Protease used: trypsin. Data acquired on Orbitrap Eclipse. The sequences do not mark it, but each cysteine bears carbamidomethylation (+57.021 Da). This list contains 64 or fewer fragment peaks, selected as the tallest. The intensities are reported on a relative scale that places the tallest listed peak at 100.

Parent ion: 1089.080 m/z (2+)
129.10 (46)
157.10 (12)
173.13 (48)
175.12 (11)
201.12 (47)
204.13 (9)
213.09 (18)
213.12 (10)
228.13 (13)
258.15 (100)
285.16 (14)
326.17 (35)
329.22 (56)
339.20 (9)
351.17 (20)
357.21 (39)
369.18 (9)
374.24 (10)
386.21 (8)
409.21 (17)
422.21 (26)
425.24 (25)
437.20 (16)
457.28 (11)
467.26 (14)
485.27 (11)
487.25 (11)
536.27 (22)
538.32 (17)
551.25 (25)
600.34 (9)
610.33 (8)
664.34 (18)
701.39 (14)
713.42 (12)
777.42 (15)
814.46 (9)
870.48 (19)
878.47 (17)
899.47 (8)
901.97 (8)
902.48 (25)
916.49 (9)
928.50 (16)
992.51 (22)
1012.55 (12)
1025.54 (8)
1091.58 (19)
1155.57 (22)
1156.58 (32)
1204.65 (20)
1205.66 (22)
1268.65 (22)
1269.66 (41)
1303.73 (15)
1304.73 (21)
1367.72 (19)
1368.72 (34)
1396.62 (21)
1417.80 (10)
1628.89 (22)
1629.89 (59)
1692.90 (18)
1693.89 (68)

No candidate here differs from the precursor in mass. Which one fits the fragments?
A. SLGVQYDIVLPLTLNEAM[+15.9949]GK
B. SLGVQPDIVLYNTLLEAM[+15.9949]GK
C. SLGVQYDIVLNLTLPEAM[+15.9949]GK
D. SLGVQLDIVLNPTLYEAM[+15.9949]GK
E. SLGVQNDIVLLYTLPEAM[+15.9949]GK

Answer: B
Matched b and y ions: 10 for A, 16 for B, 9 for C, 9 for D and 9 for E.

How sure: 0.99
Assignments:
- y2, 204.13
- y3, 351.17
- y4, 422.21
- y5, 551.25
- y6, 664.34
- y7, 777.42
- y8, 878.47
- y9, 992.51
- y10, 1155.57
- y11, 1268.65
- y12, 1367.72
- y15, 1692.90
- b2, 201.12
- b3, 258.15
- b4, 357.21
- b5, 485.27
- y1-18, 129.10
- y5-64, 487.25
- y6-64, 600.34
- y7-64, 713.42
- y10-64, 1091.58
- y11-64, 1204.65
- y12-64, 1303.73
- y15-64, 1628.89
- y16-18^2, 901.97
- b4-18, 339.20
- b5-18, 467.26
- a2, 173.13
- a4, 329.22
- a5, 457.28
- internal GVQ, 285.16
- internal PDI, 326.17
- internal PDIV, 425.24
- internal PDIVL, 538.32
- internal PDIVLY, 701.39
- y10 isotope, 1156.58
- y11-64 isotope, 1205.66
- y12-64 isotope, 1304.73